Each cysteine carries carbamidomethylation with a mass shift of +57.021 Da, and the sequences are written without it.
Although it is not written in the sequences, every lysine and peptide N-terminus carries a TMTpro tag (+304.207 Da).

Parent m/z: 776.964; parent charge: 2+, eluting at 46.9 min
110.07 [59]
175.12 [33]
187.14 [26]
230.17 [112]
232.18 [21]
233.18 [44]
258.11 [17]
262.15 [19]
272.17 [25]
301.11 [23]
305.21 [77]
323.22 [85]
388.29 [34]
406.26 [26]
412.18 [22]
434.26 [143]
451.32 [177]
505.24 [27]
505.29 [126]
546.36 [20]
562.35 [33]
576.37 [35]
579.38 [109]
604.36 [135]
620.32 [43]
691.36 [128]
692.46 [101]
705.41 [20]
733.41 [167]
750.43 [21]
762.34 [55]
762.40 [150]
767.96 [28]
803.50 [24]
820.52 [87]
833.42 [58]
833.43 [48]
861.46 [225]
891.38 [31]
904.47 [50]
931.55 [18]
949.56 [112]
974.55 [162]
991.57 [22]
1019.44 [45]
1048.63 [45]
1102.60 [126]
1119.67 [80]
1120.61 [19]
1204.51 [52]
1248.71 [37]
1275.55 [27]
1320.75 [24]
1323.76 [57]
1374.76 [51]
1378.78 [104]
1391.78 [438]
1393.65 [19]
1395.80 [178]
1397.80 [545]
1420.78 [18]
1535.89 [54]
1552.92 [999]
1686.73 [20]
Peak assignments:
- 451.32: y1 +K
- 579.38: y2 +Q
- 692.46: y3 +L
- 820.52: y4 +Q
- 949.56: y5 +E
- 1048.63: y6 +V
- 1119.67: y7 +A
- 434.26: b1 +E
- 505.29: b2 +A
- 604.36: b3 +V
- 733.41: b4 +E
- 861.46: b5 +Q
- 974.55: b6 +L
- 1102.60: b7 +Q
- 562.35: y2-NH3
- 803.50: y4-NH3
- 931.55: y5-H2O
- 406.26: a1
- 576.37: a3
- 705.41: a4
- 767.96: precursor-H2O(2+)
- 1552.92: precursor
- 305.21: cleaved tag
Matches:
1) EAVEQLQK - 0.99
Modifications: only the fixed ones
Share of listed intensity explained: 52%
Cleavages seen: 7 of 7
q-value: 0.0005
Protein: Apolipoprotein A-IV (Apoa4, P02651)
Taxon: Rattus norvegicus
Precursor neutral mass: 1551.913 Da

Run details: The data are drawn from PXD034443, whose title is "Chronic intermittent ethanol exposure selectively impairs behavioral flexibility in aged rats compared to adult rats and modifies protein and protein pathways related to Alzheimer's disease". The analysed material came from Rattus norvegicus. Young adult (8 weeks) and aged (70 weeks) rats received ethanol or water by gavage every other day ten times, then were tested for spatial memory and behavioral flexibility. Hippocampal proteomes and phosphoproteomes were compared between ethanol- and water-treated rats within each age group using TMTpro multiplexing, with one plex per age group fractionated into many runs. Digestion: trypsin. The experiment used Q Exactive HF as its mass spectrometer.